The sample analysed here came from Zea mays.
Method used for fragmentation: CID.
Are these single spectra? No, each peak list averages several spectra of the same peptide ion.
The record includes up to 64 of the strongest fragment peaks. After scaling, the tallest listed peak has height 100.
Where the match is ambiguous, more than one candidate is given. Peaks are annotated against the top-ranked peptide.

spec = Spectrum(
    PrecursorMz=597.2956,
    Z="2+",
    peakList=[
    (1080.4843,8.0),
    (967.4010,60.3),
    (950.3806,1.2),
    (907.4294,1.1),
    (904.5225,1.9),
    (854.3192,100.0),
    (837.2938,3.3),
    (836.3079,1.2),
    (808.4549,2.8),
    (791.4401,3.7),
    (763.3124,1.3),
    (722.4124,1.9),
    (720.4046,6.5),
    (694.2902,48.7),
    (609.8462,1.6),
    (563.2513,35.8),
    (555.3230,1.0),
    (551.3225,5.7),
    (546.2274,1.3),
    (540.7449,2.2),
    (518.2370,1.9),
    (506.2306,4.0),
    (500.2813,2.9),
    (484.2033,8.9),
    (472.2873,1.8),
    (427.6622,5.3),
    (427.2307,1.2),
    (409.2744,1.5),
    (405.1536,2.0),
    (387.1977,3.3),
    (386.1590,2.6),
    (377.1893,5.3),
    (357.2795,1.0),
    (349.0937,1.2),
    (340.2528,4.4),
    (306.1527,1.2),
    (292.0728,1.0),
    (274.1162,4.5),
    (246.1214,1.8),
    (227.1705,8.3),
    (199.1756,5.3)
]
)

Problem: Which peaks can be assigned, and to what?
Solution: y2 at 306.15, y3 at 377.19, y4 at 506.23, y5 at 563.25, y6 at 694.29, y7 at 854.32, y7++ at 427.66, y8 at 967.40, y8++ at 484.20, y9 at 1080.48, y9++ at 540.74, b2 at 227.17, b3 at 340.25, b4 at 500.28, y5-NH3 at 546.23, y7-H2O at 836.31, y7-NH3 at 837.29, y8-NH3 at 950.38, a2 at 199.18, a4 at 472.29, internal-IC(cam)-CO at 246.12, internal-IC(cam) at 274.12, internal-C(cam)M at 292.07, internal-C(cam)MG at 349.09, internal-LIC(cam) at 387.20, internal-IC(cam)M at 405.15, internal-LIC(cam)M at 518.24

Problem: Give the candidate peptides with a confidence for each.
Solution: LLIC(cam)MGEAMR
Assignment confidence: secure
Other contenders: none in contention

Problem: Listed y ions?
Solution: y2, y3, y4, y5, y6, y7, y8 and y9.

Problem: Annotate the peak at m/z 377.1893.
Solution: m/z 377.1893 is labelled y3, which refers to the last 3 residues (AMR), charge 1+.

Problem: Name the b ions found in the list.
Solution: b2, b3 and b4.

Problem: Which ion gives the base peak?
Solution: The peak at m/z 854.3192 comes from y7, that is, the last 7 residues (CMGEAMR), charge 1+.